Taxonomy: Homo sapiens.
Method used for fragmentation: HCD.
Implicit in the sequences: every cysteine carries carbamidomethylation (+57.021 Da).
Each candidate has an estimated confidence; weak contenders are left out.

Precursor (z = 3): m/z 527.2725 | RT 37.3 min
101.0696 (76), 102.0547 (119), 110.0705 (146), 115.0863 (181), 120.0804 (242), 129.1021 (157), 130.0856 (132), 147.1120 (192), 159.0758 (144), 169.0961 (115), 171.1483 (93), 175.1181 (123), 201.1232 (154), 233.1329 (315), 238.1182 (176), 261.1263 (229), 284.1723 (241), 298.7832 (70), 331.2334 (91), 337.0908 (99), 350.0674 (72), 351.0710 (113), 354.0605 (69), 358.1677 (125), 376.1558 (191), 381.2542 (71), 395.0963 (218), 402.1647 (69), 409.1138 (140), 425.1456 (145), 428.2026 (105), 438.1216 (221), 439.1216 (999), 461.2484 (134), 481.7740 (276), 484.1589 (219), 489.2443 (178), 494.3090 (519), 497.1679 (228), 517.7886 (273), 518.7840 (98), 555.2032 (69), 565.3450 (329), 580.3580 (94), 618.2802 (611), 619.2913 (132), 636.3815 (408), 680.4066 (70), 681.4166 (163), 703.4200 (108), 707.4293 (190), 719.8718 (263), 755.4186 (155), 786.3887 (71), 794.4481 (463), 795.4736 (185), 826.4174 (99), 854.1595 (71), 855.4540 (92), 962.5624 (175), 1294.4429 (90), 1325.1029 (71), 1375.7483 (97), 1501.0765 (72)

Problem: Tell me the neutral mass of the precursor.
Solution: 1578.796 Da [(m/z − 1.00728) × 3].

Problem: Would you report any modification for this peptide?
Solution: Yes. Modification list: oxidation on M1.

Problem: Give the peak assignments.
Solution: b5 (618.2802), y4 (494.3090), y8 (794.4481), y6 (636.3815), y5 (565.3450), a2 (233.1329), y10(2+) (481.7740), y2 (284.1723), b2 (261.1263), y1 (147.1120), b3 (376.1558), y7 (707.4293), b4 (489.2443), y1-H2O (129.1021), imm(H) (110.0705), y1-NH3 (130.0856), imm(E) (102.0547)

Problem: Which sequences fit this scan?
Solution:
- M(ox)LDLEPASAAAPLHK (confidence 90%)

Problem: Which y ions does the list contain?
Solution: y1, y2, y4, y5, y6, y7, y8 and y10.

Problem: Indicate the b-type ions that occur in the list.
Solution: b2, b3, b4 and b5.

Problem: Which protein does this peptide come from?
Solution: Tensin-1 (TNS1, Q9HBL0), residues 841 to 855.